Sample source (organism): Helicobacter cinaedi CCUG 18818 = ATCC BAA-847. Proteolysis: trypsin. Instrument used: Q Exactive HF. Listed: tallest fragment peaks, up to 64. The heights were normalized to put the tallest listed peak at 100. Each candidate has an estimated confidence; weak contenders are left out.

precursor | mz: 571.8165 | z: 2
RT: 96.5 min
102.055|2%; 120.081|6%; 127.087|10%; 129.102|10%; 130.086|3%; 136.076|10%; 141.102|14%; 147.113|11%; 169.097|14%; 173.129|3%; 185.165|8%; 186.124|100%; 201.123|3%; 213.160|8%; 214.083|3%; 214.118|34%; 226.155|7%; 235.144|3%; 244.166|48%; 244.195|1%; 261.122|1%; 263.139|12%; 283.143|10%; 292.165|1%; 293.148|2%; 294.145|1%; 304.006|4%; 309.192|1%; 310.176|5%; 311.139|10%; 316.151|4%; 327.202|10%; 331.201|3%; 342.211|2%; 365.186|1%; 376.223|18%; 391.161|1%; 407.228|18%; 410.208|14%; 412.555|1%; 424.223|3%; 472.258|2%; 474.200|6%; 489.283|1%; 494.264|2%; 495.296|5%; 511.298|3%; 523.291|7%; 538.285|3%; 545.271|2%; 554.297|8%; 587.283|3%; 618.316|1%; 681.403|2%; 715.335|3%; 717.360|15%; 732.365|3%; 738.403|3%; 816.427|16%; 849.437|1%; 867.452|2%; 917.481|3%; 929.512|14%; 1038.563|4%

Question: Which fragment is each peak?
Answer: 147.113 y1 +K, 244.166 y2 +P, 407.228 y3 +Y, 554.297 y4 +F, 717.360 y5 +Y, 816.427 y6 +V, 929.512 y7 +I, 214.118 b2 +NV, 327.202 b3 +I, 129.102 y1-H2O, 130.086 y1-NH3, 226.155 y2-H2O, 309.192 b3-H2O, 310.176 b3-NH3, 186.124 a2, 185.165 VI-CO internal, 213.160 VI internal, 235.144 VY-CO internal, 261.122 YP internal, 263.139 VY internal, 283.143 YF-CO internal, 311.139 YF internal, 376.223 IVY internal, 410.208 VYF internal, 474.200 YFY internal, 523.291 IVYF internal, 120.081 imm. F, 136.076 imm. Y

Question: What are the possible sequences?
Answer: NVIVYFYPK, 99%
Probable second peptide in the scan: KVNFENLESIDIYK [z=3] - 342.211 b3, 489.283 b4, 538.285 y4, 732.365 b6, 738.403 y6